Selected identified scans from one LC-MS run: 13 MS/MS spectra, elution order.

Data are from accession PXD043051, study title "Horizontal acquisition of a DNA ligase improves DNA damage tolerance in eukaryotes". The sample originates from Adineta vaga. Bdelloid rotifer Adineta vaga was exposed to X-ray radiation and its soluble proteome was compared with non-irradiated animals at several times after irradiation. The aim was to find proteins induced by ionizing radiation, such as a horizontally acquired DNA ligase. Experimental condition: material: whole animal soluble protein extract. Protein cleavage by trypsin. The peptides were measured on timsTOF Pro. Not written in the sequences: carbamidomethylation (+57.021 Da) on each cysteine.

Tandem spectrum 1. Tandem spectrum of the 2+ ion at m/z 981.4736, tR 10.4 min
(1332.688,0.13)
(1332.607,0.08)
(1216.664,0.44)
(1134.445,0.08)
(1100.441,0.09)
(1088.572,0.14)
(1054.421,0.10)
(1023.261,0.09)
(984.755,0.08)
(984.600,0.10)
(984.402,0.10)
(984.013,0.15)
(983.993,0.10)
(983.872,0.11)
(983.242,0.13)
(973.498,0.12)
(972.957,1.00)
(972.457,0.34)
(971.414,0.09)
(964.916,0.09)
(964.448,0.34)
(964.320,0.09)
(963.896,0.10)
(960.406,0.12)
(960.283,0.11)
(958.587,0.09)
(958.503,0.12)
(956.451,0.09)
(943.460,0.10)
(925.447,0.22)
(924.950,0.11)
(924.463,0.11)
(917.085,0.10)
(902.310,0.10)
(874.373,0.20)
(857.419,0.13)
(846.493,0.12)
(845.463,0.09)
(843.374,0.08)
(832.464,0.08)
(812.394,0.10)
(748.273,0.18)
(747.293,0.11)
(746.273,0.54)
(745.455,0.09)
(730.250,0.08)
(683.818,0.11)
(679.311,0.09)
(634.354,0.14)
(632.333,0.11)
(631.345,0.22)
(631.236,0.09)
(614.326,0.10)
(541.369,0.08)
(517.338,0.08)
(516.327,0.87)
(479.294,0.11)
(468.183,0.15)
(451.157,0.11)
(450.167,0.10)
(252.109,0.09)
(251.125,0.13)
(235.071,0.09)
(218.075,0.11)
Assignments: 516.327 -> y4 | 631.345 -> y5 | 1088.572 -> y9 | 1216.664 -> y10 | 812.394 -> y13^2+ | 924.463 -> y15^2+ | 252.109 -> b2 | 468.183 -> b4 | 631.236 -> b5 | 746.273 -> b6 | 874.373 -> b7 | 614.326 -> y5-17 | 450.167 -> b4-18 | 451.157 -> b4-17 | 1100.441 -> b9-17 | 972.457 -> precursor-18^2+ | 972.957 -> precursor-17^2+
Proposed peptide: NHSEYDKNETIDNVKR
Certainty: 99%
Intensity explained: 47% | Bonds covered: 9 of 15

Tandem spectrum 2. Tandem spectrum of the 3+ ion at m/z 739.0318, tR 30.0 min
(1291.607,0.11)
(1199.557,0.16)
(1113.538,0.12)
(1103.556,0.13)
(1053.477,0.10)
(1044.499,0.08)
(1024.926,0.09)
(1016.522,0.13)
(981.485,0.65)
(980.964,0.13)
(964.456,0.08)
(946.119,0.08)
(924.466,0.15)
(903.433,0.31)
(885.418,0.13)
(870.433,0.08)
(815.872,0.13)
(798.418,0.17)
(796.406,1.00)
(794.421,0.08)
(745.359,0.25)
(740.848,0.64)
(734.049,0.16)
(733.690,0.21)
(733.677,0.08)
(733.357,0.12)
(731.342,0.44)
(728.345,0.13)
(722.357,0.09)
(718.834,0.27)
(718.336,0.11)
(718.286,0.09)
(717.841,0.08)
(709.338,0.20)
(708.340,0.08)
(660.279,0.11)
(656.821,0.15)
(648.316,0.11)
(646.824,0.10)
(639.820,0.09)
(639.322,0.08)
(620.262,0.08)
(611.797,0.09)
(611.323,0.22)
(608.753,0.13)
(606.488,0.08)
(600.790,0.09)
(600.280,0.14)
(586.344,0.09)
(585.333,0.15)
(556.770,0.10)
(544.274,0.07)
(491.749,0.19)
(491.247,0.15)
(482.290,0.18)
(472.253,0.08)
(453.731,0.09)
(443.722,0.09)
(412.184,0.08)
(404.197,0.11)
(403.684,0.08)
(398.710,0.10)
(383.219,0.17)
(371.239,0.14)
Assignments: 383.219 -> y3 | 482.290 -> y4 | 611.323 -> y5 | 796.406 -> y7 | 398.710 -> y7^2+ | 924.466 -> y8 | 981.485 -> y9 | 491.247 -> y9^2+ | 556.770 -> y10^2+ | 1199.557 -> y11 | 600.280 -> y11^2+ | 656.821 -> y12^2+ | 815.872 -> y15^2+ | 472.253 -> b4 | 585.333 -> b5 | 745.359 -> b6 | 903.433 -> b8 | 1016.522 -> b9 | 1103.556 -> b10 | 1291.607 -> b12 | 722.357 -> y6-17 | 453.731 -> y8-18^2+ | 964.456 -> y9-17 | 648.316 -> y12-17^2+ | 728.345 -> b6-17 | 885.418 -> b8-18 | 733.357 -> precursor-17^3+ | 733.690 -> precursor-17^3+ iso1
Proposed peptide: KQNTICGTISMGQGQEVHAR
Certainty: 99%
Intensity explained: 53% | Bonds covered: 12 of 19

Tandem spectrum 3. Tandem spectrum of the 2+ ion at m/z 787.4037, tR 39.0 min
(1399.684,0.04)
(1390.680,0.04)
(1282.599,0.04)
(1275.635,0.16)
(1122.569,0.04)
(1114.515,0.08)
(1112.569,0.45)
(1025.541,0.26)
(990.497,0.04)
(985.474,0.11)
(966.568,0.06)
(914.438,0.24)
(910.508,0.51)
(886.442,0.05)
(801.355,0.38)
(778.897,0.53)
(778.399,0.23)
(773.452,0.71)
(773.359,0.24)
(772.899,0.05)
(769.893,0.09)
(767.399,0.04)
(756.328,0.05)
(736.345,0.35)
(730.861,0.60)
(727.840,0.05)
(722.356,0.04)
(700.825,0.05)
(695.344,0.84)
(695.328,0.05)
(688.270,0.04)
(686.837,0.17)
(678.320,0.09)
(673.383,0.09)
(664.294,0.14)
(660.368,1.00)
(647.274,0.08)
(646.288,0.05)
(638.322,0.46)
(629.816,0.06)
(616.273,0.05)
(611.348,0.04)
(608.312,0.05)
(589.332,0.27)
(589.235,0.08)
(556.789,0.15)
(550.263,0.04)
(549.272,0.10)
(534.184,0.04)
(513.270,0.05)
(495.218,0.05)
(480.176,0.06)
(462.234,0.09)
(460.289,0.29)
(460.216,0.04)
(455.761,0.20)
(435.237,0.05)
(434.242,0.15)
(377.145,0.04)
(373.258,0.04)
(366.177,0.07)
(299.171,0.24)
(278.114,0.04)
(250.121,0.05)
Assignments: 373.258 -> y3 | 460.289 -> y4 | 589.332 -> y5 | 660.368 -> y6 | 773.452 -> y7 | 910.508 -> y8 | 455.761 -> y8^2+ | 1025.541 -> y9 | 513.270 -> y9^2+ | 1112.569 -> y10 | 556.789 -> y10^2+ | 1275.635 -> y11 | 638.322 -> y11^2+ | 695.344 -> y12^2+ | 730.861 -> y13^2+ | 299.171 -> b3 | 462.234 -> b4 | 549.272 -> b5 | 664.294 -> b6 | 801.355 -> b7 | 914.438 -> b8 | 985.474 -> b9 | 1114.515 -> b10 | 1399.684 -> b13 | 686.837 -> y12-17^2+ | 722.356 -> y13-17^2+ | 646.288 -> b6-18 | 647.274 -> b6-17 | 1282.599 -> b12-18 | 434.242 -> a4 | 773.359 -> a7 | 886.442 -> a8 | 778.399 -> precursor-18^2+ | 778.897 -> precursor-17^2+ | 250.121 -> NY-28 internal | 278.114 -> NY internal | 366.177 -> DHL internal | 480.176 -> NYSD internal
Proposed peptide: LANYSDHLAESVVR
Certainty: 99%
Intensity explained: 85% | Bonds covered: 12 of 13

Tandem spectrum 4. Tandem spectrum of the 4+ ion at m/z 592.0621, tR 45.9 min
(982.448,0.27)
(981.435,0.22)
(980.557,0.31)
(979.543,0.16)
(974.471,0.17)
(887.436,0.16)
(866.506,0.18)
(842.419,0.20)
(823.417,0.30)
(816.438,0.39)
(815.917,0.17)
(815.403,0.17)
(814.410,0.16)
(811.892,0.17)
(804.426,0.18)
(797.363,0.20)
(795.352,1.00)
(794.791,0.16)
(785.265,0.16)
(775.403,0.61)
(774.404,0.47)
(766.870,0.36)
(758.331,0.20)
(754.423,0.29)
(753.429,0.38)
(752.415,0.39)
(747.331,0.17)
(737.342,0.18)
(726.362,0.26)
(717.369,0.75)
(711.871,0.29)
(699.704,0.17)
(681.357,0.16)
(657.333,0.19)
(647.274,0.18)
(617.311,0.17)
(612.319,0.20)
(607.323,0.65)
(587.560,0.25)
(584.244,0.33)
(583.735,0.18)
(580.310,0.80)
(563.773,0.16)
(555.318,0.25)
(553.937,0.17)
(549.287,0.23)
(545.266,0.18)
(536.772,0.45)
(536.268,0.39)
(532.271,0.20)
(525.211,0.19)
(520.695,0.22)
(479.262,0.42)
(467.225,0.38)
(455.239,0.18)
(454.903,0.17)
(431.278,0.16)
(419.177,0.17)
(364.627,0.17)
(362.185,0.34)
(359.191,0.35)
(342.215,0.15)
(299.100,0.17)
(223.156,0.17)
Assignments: 467.225 -> y3 | 580.310 -> y4 | 717.369 -> y5 | 359.191 -> y5^2+ | 816.438 -> y6 | 612.319 -> y10^2+ | 766.870 -> y13^2+ | 823.417 -> y14^2+ | 549.287 -> y14^3+ | 479.262 -> b4 | 607.323 -> b5 | 775.403 -> b14^2+ | 814.410 -> y14-18^2+ | 362.185 -> b3-18 | 815.917 -> b15-18^2+ | 223.156 -> a2 | 587.560 -> precursor-18^4+
Proposed peptide: HIEVQIIGDHHGNVVHLYER
Certainty: 90%
Intensity explained: 37% | Bonds covered: 9 of 19

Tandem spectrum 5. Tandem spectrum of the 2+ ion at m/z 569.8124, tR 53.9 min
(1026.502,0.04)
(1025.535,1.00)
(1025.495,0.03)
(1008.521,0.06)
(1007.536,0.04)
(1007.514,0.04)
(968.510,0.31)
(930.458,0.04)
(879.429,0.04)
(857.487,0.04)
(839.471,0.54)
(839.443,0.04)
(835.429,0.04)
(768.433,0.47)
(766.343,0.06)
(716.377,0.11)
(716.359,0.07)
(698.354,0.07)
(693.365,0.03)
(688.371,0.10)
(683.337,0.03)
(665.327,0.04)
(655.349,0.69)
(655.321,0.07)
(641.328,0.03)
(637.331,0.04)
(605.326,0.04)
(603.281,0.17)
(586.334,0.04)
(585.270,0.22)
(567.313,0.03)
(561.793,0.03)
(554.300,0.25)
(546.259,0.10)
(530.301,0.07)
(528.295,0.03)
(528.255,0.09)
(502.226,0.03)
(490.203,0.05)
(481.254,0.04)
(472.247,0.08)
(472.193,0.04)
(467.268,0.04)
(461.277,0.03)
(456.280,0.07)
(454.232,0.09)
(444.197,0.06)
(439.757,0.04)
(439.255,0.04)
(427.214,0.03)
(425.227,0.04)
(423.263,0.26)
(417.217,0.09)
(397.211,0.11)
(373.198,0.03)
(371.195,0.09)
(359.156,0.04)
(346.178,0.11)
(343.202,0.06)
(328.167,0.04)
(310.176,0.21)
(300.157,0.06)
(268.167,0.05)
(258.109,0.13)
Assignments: 310.176 -> y2 | 423.263 -> y3 | 554.300 -> y4 | 655.349 -> y5 | 768.433 -> y6 | 839.471 -> y7 | 968.510 -> y8 | 1025.535 -> y9 | 300.157 -> b3 | 371.195 -> b4 | 716.359 -> b7 | 637.331 -> y5-18 | 1007.514 -> y9-18 | 1008.521 -> y9-17 | 567.313 -> b6-18 | 698.354 -> b7-18 | 688.371 -> a7 | 258.109 -> GEA internal | 328.167 -> ITM-18 internal | 346.178 -> ITM internal | 417.217 -> AITM internal
Proposed peptide: IGEAITMIYK
Certainty: 99%
Intensity explained: 65% | Bonds covered: 8 of 9

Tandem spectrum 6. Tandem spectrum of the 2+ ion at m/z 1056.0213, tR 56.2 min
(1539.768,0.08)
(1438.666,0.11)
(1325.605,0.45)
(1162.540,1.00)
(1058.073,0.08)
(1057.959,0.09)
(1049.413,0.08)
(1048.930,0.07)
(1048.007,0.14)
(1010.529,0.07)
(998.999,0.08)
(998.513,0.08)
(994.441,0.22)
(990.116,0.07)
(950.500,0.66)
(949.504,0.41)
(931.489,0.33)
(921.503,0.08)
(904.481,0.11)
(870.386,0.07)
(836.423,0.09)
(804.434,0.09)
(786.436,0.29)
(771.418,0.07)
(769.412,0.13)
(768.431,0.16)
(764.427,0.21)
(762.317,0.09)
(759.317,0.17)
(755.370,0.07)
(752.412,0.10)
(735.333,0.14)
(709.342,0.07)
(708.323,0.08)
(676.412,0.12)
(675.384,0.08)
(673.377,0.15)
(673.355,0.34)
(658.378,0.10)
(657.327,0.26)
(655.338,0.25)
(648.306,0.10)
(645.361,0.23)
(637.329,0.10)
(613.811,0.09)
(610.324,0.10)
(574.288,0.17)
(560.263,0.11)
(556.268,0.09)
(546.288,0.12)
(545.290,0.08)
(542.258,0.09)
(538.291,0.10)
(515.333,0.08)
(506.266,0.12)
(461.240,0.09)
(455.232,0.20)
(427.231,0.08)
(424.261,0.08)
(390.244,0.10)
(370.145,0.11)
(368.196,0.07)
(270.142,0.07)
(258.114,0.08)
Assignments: 648.306 -> y5 | 735.333 -> y6 | 994.441 -> y9 | 1162.540 -> y11 | 1325.605 -> y12 | 1438.666 -> y13 | 574.288 -> b6 | 673.355 -> b7 | 786.436 -> b8 | 949.504 -> b9 | 368.196 -> b4-18 | 455.232 -> b5-18 | 556.268 -> b6-18 | 655.338 -> b7-18 | 768.431 -> b8-18 | 769.412 -> b8-17 | 931.489 -> b9-18 | 546.288 -> a6 | 645.361 -> a7 | 921.503 -> a9
Proposed peptide: IGQSSTVLYPATGTSEDWAK
Certainty: 90%
Intensity explained: 50% | Bonds covered: 7 of 19

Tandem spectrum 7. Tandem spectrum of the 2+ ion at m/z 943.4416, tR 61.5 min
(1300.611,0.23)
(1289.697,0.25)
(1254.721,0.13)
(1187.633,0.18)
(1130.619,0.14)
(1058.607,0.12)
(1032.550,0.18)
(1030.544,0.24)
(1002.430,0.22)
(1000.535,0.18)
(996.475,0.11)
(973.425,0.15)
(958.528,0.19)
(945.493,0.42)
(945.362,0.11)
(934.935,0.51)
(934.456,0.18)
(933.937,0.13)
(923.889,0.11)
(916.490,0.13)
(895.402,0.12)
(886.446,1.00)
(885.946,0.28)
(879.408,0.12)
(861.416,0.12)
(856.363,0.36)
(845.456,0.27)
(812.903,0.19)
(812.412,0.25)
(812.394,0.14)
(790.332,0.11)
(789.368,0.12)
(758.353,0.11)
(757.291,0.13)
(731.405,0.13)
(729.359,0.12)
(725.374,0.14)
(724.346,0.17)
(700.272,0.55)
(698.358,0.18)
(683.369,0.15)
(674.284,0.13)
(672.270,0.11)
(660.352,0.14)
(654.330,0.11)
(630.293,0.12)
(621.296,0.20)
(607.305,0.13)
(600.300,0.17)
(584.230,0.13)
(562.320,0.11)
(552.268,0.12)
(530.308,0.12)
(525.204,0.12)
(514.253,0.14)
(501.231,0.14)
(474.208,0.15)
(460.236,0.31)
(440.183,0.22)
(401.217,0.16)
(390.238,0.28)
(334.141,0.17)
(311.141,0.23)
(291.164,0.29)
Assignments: 460.236 -> y4 | 916.490 -> y8 | 1030.544 -> y9 | 812.394 -> y15^2+ | 885.946 -> y16^2+ | 334.141 -> b3 | 700.272 -> b6 | 757.291 -> b7 | 856.363 -> b8 | 934.456 -> precursor-18^2+ | 934.935 -> precursor-17^2+ | 812.903 -> y15^2+ iso1
Proposed peptide: DFANDHGVNIETIGMPR
Certainty: 99%
Intensity explained: 26% | Bonds covered: 8 of 16

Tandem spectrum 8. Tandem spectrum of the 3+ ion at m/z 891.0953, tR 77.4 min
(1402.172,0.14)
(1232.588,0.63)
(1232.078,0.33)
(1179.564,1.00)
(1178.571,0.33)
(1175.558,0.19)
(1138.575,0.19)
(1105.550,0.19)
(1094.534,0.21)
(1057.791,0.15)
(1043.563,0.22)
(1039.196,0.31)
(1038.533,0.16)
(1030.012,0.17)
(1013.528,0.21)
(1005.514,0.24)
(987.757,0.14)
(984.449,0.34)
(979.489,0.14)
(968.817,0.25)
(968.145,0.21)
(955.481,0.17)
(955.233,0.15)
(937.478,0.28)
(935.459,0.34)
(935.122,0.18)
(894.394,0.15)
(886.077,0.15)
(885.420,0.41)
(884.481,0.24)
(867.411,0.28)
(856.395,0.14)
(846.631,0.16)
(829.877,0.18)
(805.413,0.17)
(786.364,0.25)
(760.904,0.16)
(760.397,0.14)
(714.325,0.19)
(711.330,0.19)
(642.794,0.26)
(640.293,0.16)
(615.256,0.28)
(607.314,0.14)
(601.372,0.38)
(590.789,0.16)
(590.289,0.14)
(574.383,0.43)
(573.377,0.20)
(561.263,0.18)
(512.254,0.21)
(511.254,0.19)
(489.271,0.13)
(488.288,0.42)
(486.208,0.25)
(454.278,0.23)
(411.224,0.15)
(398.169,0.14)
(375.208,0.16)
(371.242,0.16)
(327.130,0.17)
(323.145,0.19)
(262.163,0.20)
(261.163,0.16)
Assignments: 454.278 -> y4 | 884.481 -> y7 | 1013.528 -> y8 | 979.489 -> y17^2+ | 1232.078 -> y21^2+ | 867.411 -> y22^3+ | 323.145 -> b3 | 486.208 -> b4 | 615.256 -> b5 | 714.325 -> b6 | 856.395 -> b8 | 984.449 -> b9 | 561.263 -> b10^2+ | 642.794 -> b11^2+ | 829.877 -> b15^2+ | 894.394 -> b16^2+ | 1138.575 -> y10-17 | 935.459 -> y16-17^2+ | 885.420 -> precursor-17^3+ | 1232.588 -> y21^2+ iso1
Proposed peptide: AHNYEVAAQHYMTAAEWLMHAVK
Certainty: 99%
Intensity explained: 35% | Bonds covered: 13 of 22

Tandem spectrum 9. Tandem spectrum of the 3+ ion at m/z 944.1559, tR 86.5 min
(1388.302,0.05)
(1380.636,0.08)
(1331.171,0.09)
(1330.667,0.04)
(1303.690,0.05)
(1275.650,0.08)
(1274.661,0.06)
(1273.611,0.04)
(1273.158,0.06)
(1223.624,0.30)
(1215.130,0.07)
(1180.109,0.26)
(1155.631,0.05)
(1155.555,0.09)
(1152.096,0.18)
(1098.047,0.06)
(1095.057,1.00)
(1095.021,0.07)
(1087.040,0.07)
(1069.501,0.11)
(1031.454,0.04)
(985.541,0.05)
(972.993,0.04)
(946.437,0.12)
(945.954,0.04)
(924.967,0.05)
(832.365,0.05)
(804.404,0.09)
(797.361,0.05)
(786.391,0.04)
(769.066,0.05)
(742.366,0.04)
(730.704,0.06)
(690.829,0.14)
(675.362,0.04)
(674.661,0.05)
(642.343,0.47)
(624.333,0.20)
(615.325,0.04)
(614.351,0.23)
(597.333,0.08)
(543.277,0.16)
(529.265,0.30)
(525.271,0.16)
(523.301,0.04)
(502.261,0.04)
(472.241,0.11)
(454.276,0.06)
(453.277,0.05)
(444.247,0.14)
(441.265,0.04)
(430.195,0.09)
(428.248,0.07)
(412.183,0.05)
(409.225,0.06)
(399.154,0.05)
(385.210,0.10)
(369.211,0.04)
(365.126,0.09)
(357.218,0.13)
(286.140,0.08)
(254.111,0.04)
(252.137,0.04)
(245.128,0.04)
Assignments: 675.362 -> y5 | 804.404 -> y6 | 1273.611 -> y10 | 972.993 -> y16^2+ | 1095.057 -> y18^2+ | 1180.109 -> y20^2+ | 1223.624 -> y21^2+ | 1273.158 -> y22^2+ | 1330.667 -> y23^2+ | 286.140 -> b3 | 385.210 -> b4 | 472.241 -> b5 | 529.265 -> b6 | 642.343 -> b7 | 985.541 -> b10 | 786.391 -> y6-18 | 1215.130 -> y21-17^2+ | 624.333 -> b7-18 | 444.247 -> a5 | 614.351 -> a7 | 245.128 -> PF internal | 1331.171 -> y23^2+ iso1
Proposed peptide: GIDVSGLPFVINMTLPDEKESYIHR
Certainty: 90%
Intensity explained: 56% | Bonds covered: 11 of 24

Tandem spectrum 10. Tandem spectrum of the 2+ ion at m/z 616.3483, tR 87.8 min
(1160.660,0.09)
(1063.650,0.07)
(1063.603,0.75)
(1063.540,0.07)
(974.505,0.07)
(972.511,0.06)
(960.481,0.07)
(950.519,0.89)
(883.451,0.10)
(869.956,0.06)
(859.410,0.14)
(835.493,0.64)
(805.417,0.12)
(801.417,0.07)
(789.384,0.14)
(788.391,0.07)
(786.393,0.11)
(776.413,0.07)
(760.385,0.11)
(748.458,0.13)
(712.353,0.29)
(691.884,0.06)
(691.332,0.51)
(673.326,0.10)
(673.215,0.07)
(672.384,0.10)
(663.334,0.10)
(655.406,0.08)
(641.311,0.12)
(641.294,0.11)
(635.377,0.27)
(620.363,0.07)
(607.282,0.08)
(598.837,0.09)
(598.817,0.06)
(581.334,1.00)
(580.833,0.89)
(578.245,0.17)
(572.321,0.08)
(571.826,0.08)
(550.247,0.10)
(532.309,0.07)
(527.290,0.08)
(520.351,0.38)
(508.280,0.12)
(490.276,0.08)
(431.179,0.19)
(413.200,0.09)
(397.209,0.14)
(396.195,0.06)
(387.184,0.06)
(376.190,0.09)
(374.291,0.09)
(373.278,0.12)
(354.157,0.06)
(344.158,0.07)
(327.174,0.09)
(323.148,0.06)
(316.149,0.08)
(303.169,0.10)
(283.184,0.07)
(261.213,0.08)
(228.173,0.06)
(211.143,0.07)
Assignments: 373.278 -> y3 | 520.351 -> y4 | 635.377 -> y5 | 748.458 -> y6 | 835.493 -> y7 | 950.519 -> y8 | 1063.603 -> y9 | 532.309 -> y9^2+ | 1160.660 -> y10 | 580.833 -> y10^2+ | 397.209 -> b4 | 712.353 -> b7 | 859.410 -> b8 | 972.511 -> b9 | 571.826 -> y10-18^2+ | 572.321 -> y10-17^2+ | 211.143 -> PL internal | 316.149 -> LDS internal | 376.190 -> LDF internal | 413.200 -> PLDS internal | 431.179 -> DSLD internal | 641.311 -> PLDSLD internal | 581.334 -> y10^2+ iso1
Proposed peptide: APLDSLDFLLK
Certainty: 99%
Intensity explained: 63% | Bonds covered: 9 of 10

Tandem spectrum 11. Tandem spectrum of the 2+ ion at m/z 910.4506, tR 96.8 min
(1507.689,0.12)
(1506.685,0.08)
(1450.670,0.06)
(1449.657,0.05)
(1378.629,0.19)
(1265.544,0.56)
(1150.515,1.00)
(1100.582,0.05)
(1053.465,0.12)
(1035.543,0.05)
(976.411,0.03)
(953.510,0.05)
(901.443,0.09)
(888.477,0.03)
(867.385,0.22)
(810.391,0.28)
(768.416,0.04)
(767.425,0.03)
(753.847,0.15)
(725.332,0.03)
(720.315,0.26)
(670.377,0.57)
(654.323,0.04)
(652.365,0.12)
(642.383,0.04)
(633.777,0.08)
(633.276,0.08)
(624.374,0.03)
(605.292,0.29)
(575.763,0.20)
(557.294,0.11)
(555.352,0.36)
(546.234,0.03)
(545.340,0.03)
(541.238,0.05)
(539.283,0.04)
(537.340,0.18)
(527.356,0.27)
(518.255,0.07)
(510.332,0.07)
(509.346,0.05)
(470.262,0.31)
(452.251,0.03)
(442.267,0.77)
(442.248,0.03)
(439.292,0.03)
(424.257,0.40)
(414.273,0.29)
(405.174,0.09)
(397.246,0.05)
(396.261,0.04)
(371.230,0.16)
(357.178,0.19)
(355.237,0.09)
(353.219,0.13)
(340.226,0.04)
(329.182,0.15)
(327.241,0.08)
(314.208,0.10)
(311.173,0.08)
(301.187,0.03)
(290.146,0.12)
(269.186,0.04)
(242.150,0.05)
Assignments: 290.146 -> y2 | 405.174 -> y3 | 518.255 -> y4 | 605.292 -> y5 | 720.315 -> y6 | 867.385 -> y7 | 1053.465 -> y8 | 1150.515 -> y9 | 575.763 -> y9^2+ | 1265.544 -> y10 | 633.276 -> y10^2+ | 1378.629 -> y11 | 1449.657 -> y12 | 725.332 -> y12^2+ | 1506.685 -> y13 | 753.847 -> y13^2+ | 810.391 -> y14^2+ | 314.208 -> b3 | 371.230 -> b4 | 442.267 -> b5 | 555.352 -> b6 | 670.377 -> b7 | 767.425 -> b8 | 953.510 -> b9 | 1100.582 -> b10 | 353.219 -> b4-18 | 424.257 -> b5-18 | 537.340 -> b6-18 | 652.365 -> b7-18 | 414.273 -> a5 | 527.356 -> a6 | 642.383 -> a7 | 901.443 -> precursor-18^2+ | 242.150 -> LGA internal | 355.237 -> LLGA internal | 357.178 -> GAID internal | 546.234 -> DPWF internal | 633.777 -> y10^2+ iso1 | 1450.670 -> y12 iso1 | 1507.689 -> y13 iso1
Proposed peptide: SLLGAIDPWFDSLDDR
Certainty: 99%
Intensity explained: 84% | Bonds covered: 13 of 15

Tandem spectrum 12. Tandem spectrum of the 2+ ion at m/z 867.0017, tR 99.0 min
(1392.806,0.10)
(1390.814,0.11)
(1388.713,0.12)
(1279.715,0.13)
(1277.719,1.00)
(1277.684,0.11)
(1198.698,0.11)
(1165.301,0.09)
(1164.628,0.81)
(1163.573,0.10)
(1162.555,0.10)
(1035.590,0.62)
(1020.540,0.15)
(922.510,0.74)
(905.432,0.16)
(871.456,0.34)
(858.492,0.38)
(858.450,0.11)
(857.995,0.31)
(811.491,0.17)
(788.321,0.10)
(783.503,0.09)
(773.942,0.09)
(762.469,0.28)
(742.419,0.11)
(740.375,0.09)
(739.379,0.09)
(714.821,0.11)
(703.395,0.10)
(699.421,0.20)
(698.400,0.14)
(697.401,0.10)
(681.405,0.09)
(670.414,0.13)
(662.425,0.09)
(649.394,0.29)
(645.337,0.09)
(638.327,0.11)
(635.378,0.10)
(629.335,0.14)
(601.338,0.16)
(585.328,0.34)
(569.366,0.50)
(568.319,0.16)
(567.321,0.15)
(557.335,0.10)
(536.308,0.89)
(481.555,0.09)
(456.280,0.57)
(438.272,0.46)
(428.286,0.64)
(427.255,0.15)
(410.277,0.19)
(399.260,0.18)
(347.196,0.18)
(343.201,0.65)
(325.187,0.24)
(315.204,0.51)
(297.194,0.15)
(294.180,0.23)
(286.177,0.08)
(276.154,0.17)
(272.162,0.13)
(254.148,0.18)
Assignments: 294.180 -> y2 | 536.308 -> y4 | 649.394 -> y5 | 762.469 -> y6 | 922.510 -> y7 | 1035.590 -> y8 | 1164.628 -> y9 | 1277.719 -> y10 | 1390.814 -> y11 | 272.162 -> b3 | 343.201 -> b4 | 456.280 -> b5 | 569.366 -> b6 | 698.400 -> b7 | 811.491 -> b8 | 254.148 -> b3-18 | 325.187 -> b4-18 | 438.272 -> b5-18 | 315.204 -> a4 | 428.286 -> a5 | 670.414 -> a7 | 783.503 -> a8 | 857.995 -> precursor-18^2+ | 858.492 -> precursor-17^2+ | 286.177 -> TAI internal | 399.260 -> TAIL internal | 427.255 -> AILE internal
Proposed peptide: IGTAILELCLLELFK
Certainty: 99%
Intensity explained: 68% | Bonds covered: 10 of 14

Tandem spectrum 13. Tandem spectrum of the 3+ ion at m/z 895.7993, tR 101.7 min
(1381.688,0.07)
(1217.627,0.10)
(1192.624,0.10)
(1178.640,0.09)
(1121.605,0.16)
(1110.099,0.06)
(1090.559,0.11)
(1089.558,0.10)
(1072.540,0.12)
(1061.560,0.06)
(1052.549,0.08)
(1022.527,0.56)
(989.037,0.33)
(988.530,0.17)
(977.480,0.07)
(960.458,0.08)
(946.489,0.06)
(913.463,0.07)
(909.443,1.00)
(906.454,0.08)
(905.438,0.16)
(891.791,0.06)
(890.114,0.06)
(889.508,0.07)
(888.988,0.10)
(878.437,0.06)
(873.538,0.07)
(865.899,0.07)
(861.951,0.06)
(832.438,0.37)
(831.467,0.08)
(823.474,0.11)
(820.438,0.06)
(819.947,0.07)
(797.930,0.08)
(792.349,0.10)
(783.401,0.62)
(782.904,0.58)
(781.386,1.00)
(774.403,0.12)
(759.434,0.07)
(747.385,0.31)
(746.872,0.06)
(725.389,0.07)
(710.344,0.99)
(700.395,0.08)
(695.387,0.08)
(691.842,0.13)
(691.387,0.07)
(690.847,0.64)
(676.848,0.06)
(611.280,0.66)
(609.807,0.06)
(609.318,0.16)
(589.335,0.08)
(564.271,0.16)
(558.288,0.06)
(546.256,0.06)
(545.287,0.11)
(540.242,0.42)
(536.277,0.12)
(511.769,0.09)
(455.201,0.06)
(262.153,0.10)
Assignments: 262.153 -> y2 | 540.242 -> y4 | 611.280 -> y5 | 710.344 -> y6 | 781.386 -> y7 | 909.443 -> y8 | 1022.527 -> y9 | 511.769 -> y9^2+ | 1121.605 -> y10 | 1192.624 -> y11 | 1061.560 -> y19^2+ | 564.271 -> b5 | 792.349 -> b7 | 905.438 -> b8 | 1089.558 -> b10 | 1217.627 -> b11 | 1052.549 -> y19-18^2+ | 546.256 -> b5-18 | 1072.540 -> b10-17 | 890.114 -> precursor-17^3+ | 1090.559 -> b10 iso1
Proposed peptide: FDTSLNNLAIQYLAVIQAVAYDSR
Certainty: 99%
Intensity explained: 51% | Bonds covered: 14 of 23